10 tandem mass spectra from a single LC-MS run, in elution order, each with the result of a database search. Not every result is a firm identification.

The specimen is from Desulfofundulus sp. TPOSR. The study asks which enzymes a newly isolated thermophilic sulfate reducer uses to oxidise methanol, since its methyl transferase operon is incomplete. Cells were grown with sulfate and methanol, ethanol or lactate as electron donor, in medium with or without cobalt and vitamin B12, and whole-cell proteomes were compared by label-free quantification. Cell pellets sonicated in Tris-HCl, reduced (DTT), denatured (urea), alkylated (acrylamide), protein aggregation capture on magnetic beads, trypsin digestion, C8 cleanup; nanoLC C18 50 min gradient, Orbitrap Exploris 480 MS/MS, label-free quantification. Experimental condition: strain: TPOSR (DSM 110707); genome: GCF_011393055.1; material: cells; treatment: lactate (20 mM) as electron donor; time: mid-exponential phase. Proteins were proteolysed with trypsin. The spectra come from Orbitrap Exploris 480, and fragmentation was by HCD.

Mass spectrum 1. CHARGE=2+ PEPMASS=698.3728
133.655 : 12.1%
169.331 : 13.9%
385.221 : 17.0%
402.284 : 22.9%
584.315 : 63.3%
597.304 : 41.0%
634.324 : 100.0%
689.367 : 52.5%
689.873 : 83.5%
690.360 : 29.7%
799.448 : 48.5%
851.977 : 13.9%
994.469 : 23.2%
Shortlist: {"IDRPDANPDRVK": "90%"}
Elemental formula: C58H98N20O20
Calculated mass: 1394.7266 Da
Bond coverage: 4 of 11
Residues the ladder does not order: I1-D2, P4-D5, A6-D9, R10-K12
Peaks accounted for: 385.221 is b3, 402.284 is y3, 584.315 is y10^2, 597.304 is b5, 689.367 is precursor-H2O^2, 689.873 is precursor-H2O^2 M+1, 799.448 is y7, 994.469 is b9

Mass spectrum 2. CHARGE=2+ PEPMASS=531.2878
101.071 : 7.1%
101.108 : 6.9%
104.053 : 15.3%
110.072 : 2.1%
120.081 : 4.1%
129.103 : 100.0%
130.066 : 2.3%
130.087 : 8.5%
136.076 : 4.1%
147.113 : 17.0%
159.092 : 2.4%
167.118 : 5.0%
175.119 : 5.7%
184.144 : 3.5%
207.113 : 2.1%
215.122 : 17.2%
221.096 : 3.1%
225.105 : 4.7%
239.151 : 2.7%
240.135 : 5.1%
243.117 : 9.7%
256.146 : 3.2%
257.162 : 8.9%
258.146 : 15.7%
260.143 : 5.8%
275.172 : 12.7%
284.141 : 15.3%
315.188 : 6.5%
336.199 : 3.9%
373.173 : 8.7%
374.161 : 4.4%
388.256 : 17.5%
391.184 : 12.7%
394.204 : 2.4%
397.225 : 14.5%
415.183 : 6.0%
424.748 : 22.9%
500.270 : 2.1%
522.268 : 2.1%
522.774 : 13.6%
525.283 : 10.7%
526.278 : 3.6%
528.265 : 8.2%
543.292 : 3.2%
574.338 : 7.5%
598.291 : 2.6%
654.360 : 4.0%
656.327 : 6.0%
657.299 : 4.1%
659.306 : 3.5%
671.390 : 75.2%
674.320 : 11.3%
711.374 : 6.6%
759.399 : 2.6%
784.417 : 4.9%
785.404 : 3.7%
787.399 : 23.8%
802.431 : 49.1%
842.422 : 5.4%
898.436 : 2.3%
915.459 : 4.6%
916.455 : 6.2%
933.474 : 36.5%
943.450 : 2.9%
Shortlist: {"KMMPWLQK": "99%"}
Elemental formula: C49H80N12O10S2
Calculated mass: 1060.5562 Da
Bond coverage: 7 of 7
Residues the ladder does not order: none
Peaks accounted for: 101.071 is immonium Q, 101.108 is a1, 104.053 is immonium M, 129.103 is y1-H2O, 130.087 is y1-NH3, 147.113 is y1, 159.092 is immonium W, 243.117 is b2-NH3, 256.146 is PW-CO internal, 257.162 is y2-H2O, 258.146 is y2-NH3, 260.143 is b2, 275.172 is y2, 284.141 is PW internal, 336.199 is y5^2, 373.173 is b3-H2O, 374.161 is b3-NH3, 388.256 is y3, 391.184 is b3, 394.204 is b6^2, 397.225 is PWL internal, 415.183 is MPW internal, 522.774 is precursor-NH3^2, 525.283 is PWLQ internal, 528.265 is MPWL internal, 574.338 is y4, 654.360 is y5-NH3, 657.299 is b5-NH3, 671.390 is y5, 674.320 is b5, 785.404 is y6-NH3, 787.399 is b6, 802.431 is y6, 898.436 is b7-NH3, 915.459 is b7, 916.455 is y7-NH3, 933.474 is y7

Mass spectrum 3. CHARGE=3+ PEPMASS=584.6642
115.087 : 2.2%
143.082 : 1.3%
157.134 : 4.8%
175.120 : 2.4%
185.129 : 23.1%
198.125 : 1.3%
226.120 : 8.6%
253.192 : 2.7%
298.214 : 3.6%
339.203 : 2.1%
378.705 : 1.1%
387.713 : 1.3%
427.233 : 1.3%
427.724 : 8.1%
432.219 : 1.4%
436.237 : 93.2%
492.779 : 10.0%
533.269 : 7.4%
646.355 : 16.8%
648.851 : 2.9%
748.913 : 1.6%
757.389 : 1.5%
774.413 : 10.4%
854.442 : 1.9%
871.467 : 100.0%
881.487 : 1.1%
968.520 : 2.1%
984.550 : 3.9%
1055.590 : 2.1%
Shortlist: {"AALSLGGTLSGEHGIGIAK": "90%"}
Elemental formula: C76H130N22O25
Calculated mass: 1750.9577 Da
Bond coverage: 5 of 18
Residues the ladder does not order: S4-L5, G6-L9, G11-K19
Peaks accounted for: 115.087 is a2, 143.082 is b2, 648.851 is y14^2, 748.913 is y16^2, 881.487 is y9, 968.520 is y10
Likely interfering peptide: LAIPQLTQER, charge 2, m/z 584.84; its peaks: 175.120 is y1, 185.129 is b2, 298.214 is b3, 432.219 is y3, 533.269 is y4, 646.355 is y5, 774.413 is y6, 871.467 is y7, 984.550 is y8, 1055.590 is y9

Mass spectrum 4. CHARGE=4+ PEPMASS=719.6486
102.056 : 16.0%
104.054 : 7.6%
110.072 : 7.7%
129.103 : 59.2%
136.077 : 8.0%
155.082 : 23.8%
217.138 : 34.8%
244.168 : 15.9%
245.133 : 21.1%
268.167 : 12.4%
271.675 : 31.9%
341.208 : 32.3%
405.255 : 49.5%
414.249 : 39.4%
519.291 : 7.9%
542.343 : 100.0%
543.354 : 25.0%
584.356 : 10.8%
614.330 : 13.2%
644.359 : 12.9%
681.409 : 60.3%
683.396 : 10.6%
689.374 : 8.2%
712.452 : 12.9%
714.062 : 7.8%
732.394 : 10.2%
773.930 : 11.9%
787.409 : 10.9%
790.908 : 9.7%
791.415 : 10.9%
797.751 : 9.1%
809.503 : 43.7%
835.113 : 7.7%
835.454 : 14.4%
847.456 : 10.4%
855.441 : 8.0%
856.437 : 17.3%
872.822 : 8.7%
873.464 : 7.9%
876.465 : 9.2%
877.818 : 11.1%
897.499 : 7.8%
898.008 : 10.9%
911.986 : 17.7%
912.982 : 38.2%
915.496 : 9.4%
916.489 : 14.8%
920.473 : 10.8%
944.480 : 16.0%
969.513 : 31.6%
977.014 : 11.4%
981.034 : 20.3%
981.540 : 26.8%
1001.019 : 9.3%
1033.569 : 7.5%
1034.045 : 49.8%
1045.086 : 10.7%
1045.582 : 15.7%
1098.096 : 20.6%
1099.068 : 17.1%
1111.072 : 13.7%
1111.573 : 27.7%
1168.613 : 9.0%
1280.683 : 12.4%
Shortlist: no confident match

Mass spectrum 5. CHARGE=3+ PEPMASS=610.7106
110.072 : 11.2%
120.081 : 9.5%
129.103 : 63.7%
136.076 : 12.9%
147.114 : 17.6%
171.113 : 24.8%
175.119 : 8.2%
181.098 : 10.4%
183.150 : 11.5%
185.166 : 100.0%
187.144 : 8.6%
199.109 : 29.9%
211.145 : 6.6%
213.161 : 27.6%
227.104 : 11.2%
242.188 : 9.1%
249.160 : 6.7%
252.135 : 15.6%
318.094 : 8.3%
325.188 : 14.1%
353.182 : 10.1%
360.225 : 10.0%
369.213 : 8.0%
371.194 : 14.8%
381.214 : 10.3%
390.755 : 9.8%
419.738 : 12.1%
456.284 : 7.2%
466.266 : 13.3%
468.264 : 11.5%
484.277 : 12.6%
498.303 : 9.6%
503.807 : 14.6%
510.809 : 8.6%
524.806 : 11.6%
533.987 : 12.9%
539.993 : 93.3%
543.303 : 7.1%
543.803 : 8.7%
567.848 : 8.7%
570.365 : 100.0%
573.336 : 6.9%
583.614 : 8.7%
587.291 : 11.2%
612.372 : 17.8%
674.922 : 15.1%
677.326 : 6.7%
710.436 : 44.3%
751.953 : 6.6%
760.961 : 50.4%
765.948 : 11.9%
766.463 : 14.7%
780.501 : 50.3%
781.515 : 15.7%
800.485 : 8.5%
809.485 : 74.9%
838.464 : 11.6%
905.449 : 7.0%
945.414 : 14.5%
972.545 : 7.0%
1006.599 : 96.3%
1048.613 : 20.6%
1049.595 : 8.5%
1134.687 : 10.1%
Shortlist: {"LVPTATLKPEPIPLNVK": "99%"}
Elemental formula: C86H148N20O23
Calculated mass: 1829.1026 Da
Bond coverage: 10 of 16
Residues the ladder does not order: L1-V2, T6-L7, P9-E10, P11-I12, P13-L14, N15-V16
Peaks accounted for: 129.103 is y1-H2O, 147.114 is y1, 171.113 is PT-CO internal, 181.098 is PT-H2O internal, 183.150 is PI-CO internal, 185.166 is a2, 199.109 is PT internal, 211.145 is PI internal, 213.161 is b2, 227.104 is PE internal, 242.188 is LK internal, 325.188 is PLN internal, 360.225 is y3, 369.213 is VPTA internal, 371.194 is PTAT internal, 390.755 is y7^2, 456.284 is y4-NH3, 484.277 is PTATL internal, 503.807 is y9^2, 539.993 is y15^3, 567.848 is y10^2, 570.365 is y5, 612.372 is PTATLK internal, 674.922 is y12^2, 710.436 is y13^2, 751.953 is y14-H2O^2, 760.961 is y14^2, 780.501 is y7, 800.485 is y15-H2O^2, 809.485 is y15^2, 1006.599 is y9, 1134.687 is y10

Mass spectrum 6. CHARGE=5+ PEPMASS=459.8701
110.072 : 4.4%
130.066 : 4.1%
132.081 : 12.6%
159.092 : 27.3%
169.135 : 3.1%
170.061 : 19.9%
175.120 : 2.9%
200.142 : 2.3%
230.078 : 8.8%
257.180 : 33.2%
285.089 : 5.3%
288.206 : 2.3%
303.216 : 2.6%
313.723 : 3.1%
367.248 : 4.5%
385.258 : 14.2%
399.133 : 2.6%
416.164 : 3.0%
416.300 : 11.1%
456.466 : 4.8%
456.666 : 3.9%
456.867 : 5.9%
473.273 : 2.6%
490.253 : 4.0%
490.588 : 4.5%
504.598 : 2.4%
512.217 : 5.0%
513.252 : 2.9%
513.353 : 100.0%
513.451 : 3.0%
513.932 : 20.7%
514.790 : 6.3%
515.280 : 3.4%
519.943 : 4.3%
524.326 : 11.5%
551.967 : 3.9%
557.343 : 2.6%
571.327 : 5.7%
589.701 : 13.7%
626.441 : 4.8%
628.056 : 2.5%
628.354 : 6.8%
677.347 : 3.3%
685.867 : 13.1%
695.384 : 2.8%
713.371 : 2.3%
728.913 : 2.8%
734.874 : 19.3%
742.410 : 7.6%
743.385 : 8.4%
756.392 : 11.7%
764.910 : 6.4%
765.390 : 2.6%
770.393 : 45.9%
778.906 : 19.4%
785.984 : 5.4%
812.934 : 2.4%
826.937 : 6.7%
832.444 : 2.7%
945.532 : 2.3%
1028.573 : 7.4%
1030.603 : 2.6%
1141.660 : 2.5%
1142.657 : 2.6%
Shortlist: {"WDNLPVHLRPEAGALLPLRK": "99%"}
Elemental formula: C106H171N31O26
Calculated mass: 2294.3012 Da
Bond coverage: 9 of 19
Residues the ladder does not order: W1-L4, H7-G13, R19-K20
Peaks accounted for: 110.072 is immonium H, 159.092 is immonium W, 200.142 is y3-NH3^2, 230.078 is DN internal, 257.180 is y4^2, 303.216 is y2, 313.723 is y5^2, 367.248 is LRP internal, 399.133 is b3-NH3, 416.300 is y3, 456.466 is precursor-NH3^5, 456.666 is precursor-NH3^5 M+1, 456.867 is precursor-NH3^5 M+2, 512.217 is b4-NH3, 513.353 is y4, 524.326 is y14^3, 557.343 is y15^3, 589.701 is y16^3, 626.441 is y5, 734.874 is b13-NH3^2, 743.385 is b13^2, 770.393 is b14-NH3^2, 778.906 is b14^2, 785.984 is y14^2, 826.937 is b15-NH3^2

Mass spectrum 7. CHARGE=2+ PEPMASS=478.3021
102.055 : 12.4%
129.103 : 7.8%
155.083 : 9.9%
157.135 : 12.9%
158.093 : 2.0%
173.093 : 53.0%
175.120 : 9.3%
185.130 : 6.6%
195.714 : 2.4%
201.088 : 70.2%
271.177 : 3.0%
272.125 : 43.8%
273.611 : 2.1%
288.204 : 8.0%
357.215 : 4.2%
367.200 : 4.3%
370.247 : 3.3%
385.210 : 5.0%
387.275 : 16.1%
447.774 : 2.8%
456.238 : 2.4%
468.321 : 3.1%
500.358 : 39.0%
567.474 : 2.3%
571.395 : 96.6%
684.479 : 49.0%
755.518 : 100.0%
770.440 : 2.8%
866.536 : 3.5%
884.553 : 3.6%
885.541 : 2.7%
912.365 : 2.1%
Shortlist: {"AEALALVLR": "99%"}
Elemental formula: C43H78N12O12
Calculated mass: 954.5862 Da
Bond coverage: 8 of 8
Residues the ladder does not order: none
Peaks accounted for: 102.055 is immonium E, 157.135 is AL-CO internal, 158.093 is y1-NH3, 173.093 is a2, 175.120 is y1, 185.130 is AL internal, 201.088 is b2, 271.177 is y2-NH3, 272.125 is b3, 288.204 is y2, 357.215 is a4, 367.200 is b4-H2O, 370.247 is y3-NH3, 385.210 is b4, 387.275 is y3, 500.358 is y4, 571.395 is y5, 684.479 is y6, 755.518 is y7, 884.553 is y8

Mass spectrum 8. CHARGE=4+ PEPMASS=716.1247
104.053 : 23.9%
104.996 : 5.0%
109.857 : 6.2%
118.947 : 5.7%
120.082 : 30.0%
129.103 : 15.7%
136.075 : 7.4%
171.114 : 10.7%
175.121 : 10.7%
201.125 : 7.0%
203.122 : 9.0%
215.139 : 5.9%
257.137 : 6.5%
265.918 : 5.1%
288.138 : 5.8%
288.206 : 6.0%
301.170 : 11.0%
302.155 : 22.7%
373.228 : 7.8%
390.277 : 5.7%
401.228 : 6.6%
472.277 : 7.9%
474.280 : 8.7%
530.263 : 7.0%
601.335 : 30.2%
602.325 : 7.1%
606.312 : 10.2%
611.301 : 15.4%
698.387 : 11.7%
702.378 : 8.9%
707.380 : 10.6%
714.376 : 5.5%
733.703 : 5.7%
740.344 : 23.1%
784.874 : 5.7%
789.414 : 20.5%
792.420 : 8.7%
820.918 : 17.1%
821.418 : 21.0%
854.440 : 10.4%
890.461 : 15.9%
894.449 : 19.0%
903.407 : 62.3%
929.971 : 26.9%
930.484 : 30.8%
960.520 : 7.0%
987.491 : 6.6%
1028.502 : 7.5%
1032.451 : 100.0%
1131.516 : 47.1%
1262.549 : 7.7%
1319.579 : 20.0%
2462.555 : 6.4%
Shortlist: {"KIVNETQFHNPFQGFALTSTPSEIR": "90%"}
Elemental formula: C129H197N35O39
Calculated mass: 2860.4508 Da
Bond coverage: 11 of 24
Residues the ladder does not order: K1-F8, H9-N10, P11-G14, P21-E23
Peaks accounted for: 120.082 is immonium F, 175.121 is y1, 288.206 is y2, 301.170 is y5^2, 601.335 is y5, 602.325 is y11-H2O^2, 606.312 is b10^2, 702.378 is y6, 789.414 is y7, 820.918 is b14^2, 821.418 is b14^2 M+1, 890.461 is y8, 894.449 is b15^2, 929.971 is b16^2, 960.520 is b8
Likely interfering peptide: IGMVEYESFMAR, charge 2, m/z 716.84; its peaks: 171.114 is b2, 302.155 is b3, 530.263 is b5, 611.301 is y5, 740.344 is y6, 903.407 is y7, 1032.451 is y8, 1131.516 is y9, 1319.579 is y11

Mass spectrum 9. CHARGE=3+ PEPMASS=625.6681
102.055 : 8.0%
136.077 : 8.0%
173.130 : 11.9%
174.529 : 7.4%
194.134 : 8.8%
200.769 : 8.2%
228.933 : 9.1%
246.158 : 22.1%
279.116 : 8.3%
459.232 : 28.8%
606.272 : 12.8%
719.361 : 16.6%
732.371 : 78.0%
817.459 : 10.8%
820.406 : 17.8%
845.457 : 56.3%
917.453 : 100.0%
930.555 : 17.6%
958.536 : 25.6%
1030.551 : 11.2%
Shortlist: {"FILLSC(+71.04)PLPMVGEQTR": "60%"}
Peaks accounted for: 102.055 is immonium E, 459.232 is y8^2, 820.406 is y7, 845.457 is b7, 917.453 is y8, 930.555 is a8, 958.536 is b8, 1030.551 is y9

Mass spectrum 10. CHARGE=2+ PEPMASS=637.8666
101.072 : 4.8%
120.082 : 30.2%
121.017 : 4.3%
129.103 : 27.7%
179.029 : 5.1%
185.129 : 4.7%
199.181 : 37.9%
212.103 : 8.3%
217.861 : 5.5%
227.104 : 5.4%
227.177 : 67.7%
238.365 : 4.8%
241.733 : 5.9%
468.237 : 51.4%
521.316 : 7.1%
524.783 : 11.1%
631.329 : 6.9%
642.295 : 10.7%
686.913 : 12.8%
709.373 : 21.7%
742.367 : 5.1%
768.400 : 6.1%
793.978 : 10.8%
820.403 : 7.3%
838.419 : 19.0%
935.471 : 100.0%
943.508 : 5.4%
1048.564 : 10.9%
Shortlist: {"LLLPEGMGGIFK": "90%"}
Elemental formula: C60H99N13O15S
Calculated mass: 1273.7104 Da
Bond coverage: 5 of 11
Residues the ladder does not order: G6-M7, G8-K12
Peaks accounted for: 120.082 is immonium F, 129.103 is y1-H2O, 199.181 is a2, 227.104 is PE internal, 227.177 is b2, 468.237 is y9^2, 521.316 is y5, 524.783 is y10^2, 709.373 is y7, 820.403 is y8-H2O, 838.419 is y8, 935.471 is y9, 1048.564 is y10